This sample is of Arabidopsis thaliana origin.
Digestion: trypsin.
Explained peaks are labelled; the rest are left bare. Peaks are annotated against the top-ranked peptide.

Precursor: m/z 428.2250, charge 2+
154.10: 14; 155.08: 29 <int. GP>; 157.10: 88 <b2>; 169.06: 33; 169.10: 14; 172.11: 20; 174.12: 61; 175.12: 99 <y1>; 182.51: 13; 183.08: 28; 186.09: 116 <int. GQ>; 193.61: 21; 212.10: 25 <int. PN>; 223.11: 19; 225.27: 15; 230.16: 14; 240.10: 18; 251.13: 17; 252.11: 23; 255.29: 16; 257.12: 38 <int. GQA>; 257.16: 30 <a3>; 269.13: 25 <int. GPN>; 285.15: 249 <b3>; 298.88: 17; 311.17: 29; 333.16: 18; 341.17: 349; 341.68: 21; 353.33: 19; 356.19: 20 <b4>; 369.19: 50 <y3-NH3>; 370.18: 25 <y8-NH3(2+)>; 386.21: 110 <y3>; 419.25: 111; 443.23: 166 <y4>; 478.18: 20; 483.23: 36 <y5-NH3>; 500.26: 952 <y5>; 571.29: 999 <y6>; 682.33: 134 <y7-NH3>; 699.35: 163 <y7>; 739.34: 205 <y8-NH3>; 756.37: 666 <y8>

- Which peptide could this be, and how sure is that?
  VGQAGGPNR
Chance of being right: 99%

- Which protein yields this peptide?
  A_IG002N01.4 protein (A_IG002N01.4, O04604), residues 1005 to 1013; it is shared, with other genes numbering 6.

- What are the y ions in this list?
  y1, y3, y4, y5, y6, y7 and y8.

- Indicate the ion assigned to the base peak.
  m/z 571.29 corresponds to y6, i.e. the last 6 residues (AGGPNR), charge 1+.

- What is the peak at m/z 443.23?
  m/z 443.23 represents y4, namely the last 4 residues (GPNR), charge 1+.